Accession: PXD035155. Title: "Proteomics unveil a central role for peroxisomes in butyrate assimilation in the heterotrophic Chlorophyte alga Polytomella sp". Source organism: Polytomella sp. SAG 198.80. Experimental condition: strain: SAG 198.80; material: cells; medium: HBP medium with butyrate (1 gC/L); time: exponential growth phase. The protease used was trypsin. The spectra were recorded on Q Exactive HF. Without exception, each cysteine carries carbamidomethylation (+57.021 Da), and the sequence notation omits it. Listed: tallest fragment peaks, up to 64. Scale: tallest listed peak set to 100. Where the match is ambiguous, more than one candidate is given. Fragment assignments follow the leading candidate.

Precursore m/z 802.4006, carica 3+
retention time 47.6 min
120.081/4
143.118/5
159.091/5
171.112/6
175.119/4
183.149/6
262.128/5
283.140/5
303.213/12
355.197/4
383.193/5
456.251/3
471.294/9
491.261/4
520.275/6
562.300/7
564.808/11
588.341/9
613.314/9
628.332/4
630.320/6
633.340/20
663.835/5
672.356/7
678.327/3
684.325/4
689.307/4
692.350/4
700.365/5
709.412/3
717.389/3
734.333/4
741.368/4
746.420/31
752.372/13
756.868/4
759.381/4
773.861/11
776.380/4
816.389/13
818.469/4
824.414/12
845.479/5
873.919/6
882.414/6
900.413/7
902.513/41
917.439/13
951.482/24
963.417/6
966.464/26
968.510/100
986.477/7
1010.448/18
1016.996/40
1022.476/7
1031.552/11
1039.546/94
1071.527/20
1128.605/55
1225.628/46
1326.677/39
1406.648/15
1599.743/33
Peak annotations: b4-H2O at 283.14; int(PEGV) at 383.19; y4 at 491.26; y5 at 562.30; y11(2+) at 564.81; b7 at 628.33; y6 at 633.34; y14-NH3(2+) at 663.84; y14(2+) at 672.36; b8-H2O at 741.37; y7 at 746.42; b8 at 759.38; y8 at 845.48; y9 at 902.51; b10 at 963.42; y10 at 1031.55; y11 at 1128.61; y14-NH3 at 1326.68
Leading candidate: AGTAVDIMM(+15.99)GVGGTPEGVIAACALK (leaning, 80%); else AGTAVDIM(+15.99)MGVGGTPEGVIAACALK (doubtful, 20%)
The doubt is over which residue is modified.
From protein: Fructose-bisphosphatase (PPAR00522_LOCUS13262, A0A7S0V5S2); Observed mass: 2404.180 Da